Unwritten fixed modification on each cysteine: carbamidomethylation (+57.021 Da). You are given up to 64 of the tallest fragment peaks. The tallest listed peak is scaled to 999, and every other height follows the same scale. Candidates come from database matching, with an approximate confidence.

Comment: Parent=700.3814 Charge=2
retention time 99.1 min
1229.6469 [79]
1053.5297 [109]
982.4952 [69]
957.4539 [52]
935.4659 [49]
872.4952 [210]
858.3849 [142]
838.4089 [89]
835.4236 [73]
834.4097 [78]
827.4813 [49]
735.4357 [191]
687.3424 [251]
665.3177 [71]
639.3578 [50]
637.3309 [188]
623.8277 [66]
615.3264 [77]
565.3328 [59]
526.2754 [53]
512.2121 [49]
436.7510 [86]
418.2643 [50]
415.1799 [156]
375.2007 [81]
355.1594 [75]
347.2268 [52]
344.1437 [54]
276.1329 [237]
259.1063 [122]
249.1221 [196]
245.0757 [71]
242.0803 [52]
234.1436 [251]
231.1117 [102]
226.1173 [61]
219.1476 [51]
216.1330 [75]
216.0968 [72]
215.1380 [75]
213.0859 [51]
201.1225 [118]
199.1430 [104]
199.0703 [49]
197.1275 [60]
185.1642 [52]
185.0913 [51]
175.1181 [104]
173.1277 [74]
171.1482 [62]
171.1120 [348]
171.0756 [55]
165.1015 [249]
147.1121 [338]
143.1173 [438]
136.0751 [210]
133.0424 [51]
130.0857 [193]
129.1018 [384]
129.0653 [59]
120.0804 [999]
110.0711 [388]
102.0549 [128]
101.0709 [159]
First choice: AVEDIHGLFALSK (99%)
Modifications: none | Elemental formula: C64H102N16O19 | Mass error: -1.8 ppm | Intensity explained: 61% | From protein: Eukaryotic translation initiation factor 3 subunit A (EIF3A, A0A671XTV4) | Residues: 252-264 | Protein's organism: Sparus aurata | Measured neutral mass: 1398.748 Da | Order taken from the database: A1-V2, E3-D4, G7-L8
Annotation: Imm-E (102.0549), Imm-H (110.0711), Imm-F (120.0804), y1-H2O (129.1018), y1-NH3 (130.0857), a2 (143.1173), y1 (147.1121), b2 (171.1120), internal LS-CO (173.1277), internal LS (201.1225), y2-H2O (216.1330), y2 (234.1436), internal ED (245.0757), internal VED (344.1437), y3 (347.2268), b4 (415.1799), y4 (418.2643), y8^2 (436.7510), y5 (565.3328), y11^2 (615.3264), a6 (637.3309), b6 (665.3177), y7 (735.4357), b8 (835.4236), y8 (872.4952), b9 (982.4952), b10 (1053.5297), y11 (1229.6469)

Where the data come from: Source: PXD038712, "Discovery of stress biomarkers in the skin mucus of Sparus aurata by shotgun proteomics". The sample was taken from Sparus aurata. Gilthead seabream were exposed to mild and more intense levels of different stressors (overcrowding, repeated net-handling, hypoxia) in triplicate tanks, with four fish per tank sampled. Skin mucus proteomes were profiled by shotgun proteomics to find minimally invasive stress biomarkers and stress-related pathway changes. Sample conditions: material: skin mucus; treatment: hypoxia. Proteins were cut into peptides with trypsin. Note that the instrument was Q Exactive.